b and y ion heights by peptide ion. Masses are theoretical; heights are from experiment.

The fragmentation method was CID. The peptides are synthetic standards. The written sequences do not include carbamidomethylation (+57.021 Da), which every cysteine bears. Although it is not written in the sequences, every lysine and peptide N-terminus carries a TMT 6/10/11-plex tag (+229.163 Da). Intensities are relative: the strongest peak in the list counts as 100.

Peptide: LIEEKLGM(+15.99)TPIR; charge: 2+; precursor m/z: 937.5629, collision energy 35
288.203 / 3 y2,
343.254 / 79 b1,
385.256 / 76 y3,
402.226 / 6 y7++,
456.338 / 63 b2,
486.303 / 48 y4,
580.855 / 46 y8++,
585.381 / 100 b3,
592.886 / 11 b6++,
621.397 / 20 b7++,
633.339 / 10 y5,
645.376 / 61 y9++,
690.360 / 68 y6,
694.915 / 21 b8++,
709.897 / 31 y10++,
714.424 / 89 b4,
745.439 / 31 b9++,
766.439 / 49 y11++,
793.965 / 6 b10++,
803.444 / 49 y7,
850.507 / 65 b11++,
1071.681 / 93 b5,
1160.702 / 52 y8,
1184.766 / 99 b6,
1241.787 / 38 b7,
1289.745 / 49 y9,
1388.822 / 25 b8,
1418.787 / 45 y10,
1489.870 / 20 b9,
1531.872 / 39 y11,
1700.007 / 37 b11

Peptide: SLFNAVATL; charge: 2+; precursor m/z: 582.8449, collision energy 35
233.150 / 36 y2,
304.187 / 21 y3,
403.255 / 21 y4,
474.292 / 7 y5,
762.435 / 21 b5,
861.503 / 79 b6,
932.540 / 100 b7

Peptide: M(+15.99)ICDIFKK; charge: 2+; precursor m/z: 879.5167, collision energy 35
376.276 / 17 y1,
377.206 / 12 b1,
490.290 / 7 b2,
497.347 / 28 y4++,
554.860 / 5 y5++,
634.875 / 6 y6++,
650.320 / 7 b3,
691.882 / 25 b7++,
733.534 / 20 y2,
765.347 / 65 b4,
880.602 / 4 y3,
993.686 / 100 y4,
1025.500 / 9 b6,
1108.713 / 12 y5,
1268.744 / 22 y6,
1381.828 / 23 y7,
1382.758 / 25 b7

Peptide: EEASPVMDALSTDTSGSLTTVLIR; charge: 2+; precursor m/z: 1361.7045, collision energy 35
401.287 / 2 y3,
488.255 / 14 b2,
559.292 / 24 b3,
601.403 / 4 y5,
646.325 / 41 b4,
702.451 / 6 y6,
815.535 / 4 y7,
817.952 / 3 y16++,
842.446 / 19 b6,
902.567 / 4 y8,
959.588 / 9 y9,
973.486 / 13 b7,
990.520 / 1 y19++,
1046.620 / 12 y10,
1088.513 / 100 b8,
1118.080 / 2 y22++,
1147.668 / 78 y11,
1159.550 / 24 b9,
1182.602 / 1 y23++,
1262.695 / 16 y12,
1272.634 / 30 b10,
1363.743 / 1 y13,
1450.775 / 37 y14,
1460.714 / 1 b12,
1563.859 / 13 y15,
1575.741 / 41 b13,
1634.896 / 73 y16,
1676.789 / 4 b14,
1749.923 / 21 y17,
1880.963 / 16 y18,
1980.032 / 3 y19

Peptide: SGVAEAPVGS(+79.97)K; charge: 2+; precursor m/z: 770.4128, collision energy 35
317.202 / 9 b1,
374.224 / 5 b2,
376.276 / 85 y1,
473.292 / 63 b3,
534.270 / 1 y8++,
543.274 / 9 y2,
544.329 / 21 b4,
600.296 / 10 y3,
612.315 / 8 y10++,
673.372 / 85 b5,
699.364 / 48 y4,
744.409 / 100 b6,
796.417 / 37 y5,
841.462 / 4 b7,
867.454 / 34 y6,
940.530 / 27 b8,
996.496 / 4 y7,
997.552 / 14 b9,
1067.534 / 41 y8,
1164.550 / 15 b10,
1166.602 / 3 y9,
1223.623 / 10 y10

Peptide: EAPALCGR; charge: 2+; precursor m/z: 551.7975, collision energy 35
175.119 / 10 y1,
232.140 / 6 y2,
337.176 / 1 y6++,
359.213 / 85 b1,
372.695 / 1 y7++,
392.171 / 7 y3,
430.250 / 65 b2,
505.255 / 13 y4,
527.303 / 8 b3,
576.292 / 5 y5,
598.340 / 71 b4,
673.345 / 100 y6,
711.424 / 81 b5,
744.382 / 94 y7,
871.455 / 27 b6,
928.476 / 20 b7

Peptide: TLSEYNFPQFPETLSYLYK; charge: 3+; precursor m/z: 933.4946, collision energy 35
376.276 / 30 y1,
444.302 / 2 b2,
508.305 / 5 y6++,
531.334 / 2 b3,
539.339 / 60 y2,
558.829 / 1 y7++,
652.423 / 44 y3,
660.377 / 5 b4,
671.876 / 22 y9++,
745.411 / 15 y10++,
809.440 / 1 y11++,
815.486 / 28 y4,
823.440 / 7 b5,
857.966 / 75 y12++,
902.518 / 69 y5,
937.483 / 10 b6,
988.522 / 3 y14++,
1015.603 / 6 y6,
1070.054 / 1 y15++,
1084.551 / 100 b7,
1116.650 / 4 y7,
1178.091 / 3 y17++,
1245.693 / 2 y8,
1309.663 / 15 b9,
1342.746 / 26 y9,
1456.731 / 44 b10,
1489.814 / 3 y10,
1682.826 / 1 b12,
1714.925 / 2 y12

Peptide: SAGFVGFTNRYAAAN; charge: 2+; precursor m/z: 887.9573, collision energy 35
317.202 / 8 b1,
388.239 / 10 b2,
440.717 / 1 y8++,
445.261 / 11 b3,
542.762 / 3 y10++,
592.329 / 38 b4,
633.843 / 32 b10++,
665.337 / 6 y6,
665.831 / 4 y12++,
691.398 / 38 b5,
694.341 / 9 y13++,
715.375 / 19 b11++,
729.860 / 5 y14++,
748.419 / 25 b6,
750.893 / 59 b12++,
779.379 / 9 y7,
786.412 / 92 b13++,
821.931 / 100 b14++,
880.427 / 30 y8,
895.488 / 15 b7,
996.535 / 5 b8,
1027.496 / 11 y9,
1084.517 / 28 y10,
1110.578 / 4 b9,
1183.585 / 10 y11,
1330.654 / 3 y12,
1387.675 / 13 y13,
1429.743 / 1 b11,
1458.712 / 4 y14,
1500.780 / 6 b12

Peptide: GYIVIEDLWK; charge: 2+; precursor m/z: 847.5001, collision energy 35
287.192 / 7 b1,
376.276 / 26 y1,
450.255 / 33 b2,
562.355 / 31 y2,
563.339 / 50 b3,
662.407 / 52 b4,
675.439 / 100 y3,
775.492 / 32 b5,
790.466 / 27 y4,
904.534 / 21 b6,
919.509 / 32 y5,
1019.561 / 86 b7,
1032.593 / 39 y6,
1131.661 / 34 y7,
1132.645 / 44 b8,
1244.745 / 15 y8,
1318.724 / 11 b9,
1407.808 / 5 y9

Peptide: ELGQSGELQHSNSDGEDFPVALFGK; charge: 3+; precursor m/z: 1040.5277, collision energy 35
359.213 / 2 b1,
376.276 / 13 y1,
432.281 / 1 y6++,
433.297 / 4 y2,
472.297 / 4 b2,
480.808 / 3 y7++,
529.318 / 5 b3,
554.342 / 1 y8++,
580.366 / 23 y3,
654.841 / 22 b10++,
657.377 / 8 b4,
676.377 / 5 y10++,
693.450 / 27 y4,
698.357 / 20 b11++,
704.887 / 3 y11++,
744.409 / 4 b5,
755.378 / 13 b12++,
762.401 / 3 y12++,
764.487 / 24 y5,
798.894 / 12 b13++,
801.430 / 6 b6,
805.917 / 4 y13++,
856.408 / 67 b14++,
863.555 / 7 y6,
884.919 / 10 b15++,
906.454 / 2 y15++,
930.473 / 28 b7,
949.440 / 28 b16++,
960.608 / 68 y7,
974.984 / 21 y16++,
1006.953 / 100 b17++,
1043.557 / 3 b8,
1080.488 / 71 b18++,
1095.555 / 8 y18++,
1107.676 / 37 y8,
1129.014 / 9 b19++,
1171.616 / 28 b9,
1178.548 / 17 b20++,
1188.587 / 7 y20++,
1214.067 / 36 b21++,
1222.703 / 15 y9,
1232.103 / 2 y21++,
1270.609 / 24 b22++,
1296.132 / 6 y22++,
1308.675 / 7 b10,
1324.643 / 7 y23++,
1344.143 / 16 b23++,
1351.746 / 5 y10,
1372.654 / 12 b24++,
1381.185 / 11 y24++,
1395.707 / 6 b11,
1408.767 / 24 y11,
1509.750 / 1 b12,
1523.794 / 5 y12,
1610.826 / 6 y13,
1711.808 / 4 b14,
1724.869 / 4 y14,
1811.901 / 6 y15

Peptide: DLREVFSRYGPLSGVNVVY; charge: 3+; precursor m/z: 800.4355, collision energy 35
281.150 / 2 y2,
345.197 / 12 b1,
616.851 / 2 b8++,
698.383 / 19 b9++,
726.893 / 2 b10++,
831.962 / 2 b12++,
875.478 / 5 b13++,
903.989 / 5 b14++,
953.523 / 21 b15++,
1010.544 / 100 b16++,
1028.055 / 30 y18++,
1060.078 / 100 b17++,
1109.613 / 28 b18++

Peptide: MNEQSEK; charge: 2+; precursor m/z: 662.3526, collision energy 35
361.211 / 32 b1,
376.276 / 83 y1,
425.229 / 4 y5++,
475.254 / 29 b2,
482.251 / 4 y6++,
505.318 / 20 y2,
592.350 / 62 y3,
604.296 / 100 b3,
720.409 / 81 y4,
732.355 / 40 b4,
819.387 / 19 b5,
849.452 / 29 y5,
948.429 / 64 b6,
963.494 / 82 y6

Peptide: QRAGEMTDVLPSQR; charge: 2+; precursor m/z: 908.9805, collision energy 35
303.178 / 2 y2,
358.229 / 2 b1,
487.262 / 13 y4,
502.263 / 2 b7++,
514.330 / 4 b2,
559.777 / 6 b8++,
585.367 / 1 b3,
600.346 / 6 y5,
609.311 / 6 b9++,
642.388 / 6 b4,
652.319 / 21 y12++,
665.853 / 7 b10++,
699.415 / 100 y6,
714.379 / 4 b11++,
730.370 / 17 y13++,
757.895 / 4 b12++,
771.431 / 21 b5,
814.442 / 7 y7,
821.925 / 10 b13++,
1003.519 / 2 b7,
1046.530 / 22 y9,
1118.546 / 93 b8,
1175.573 / 1 y10,
1217.615 / 7 b9,
1232.594 / 4 y11,
1303.631 / 8 y12,
1330.699 / 17 b10,
1459.732 / 1 y13,
1514.783 / 2 b12,
1642.842 / 9 b13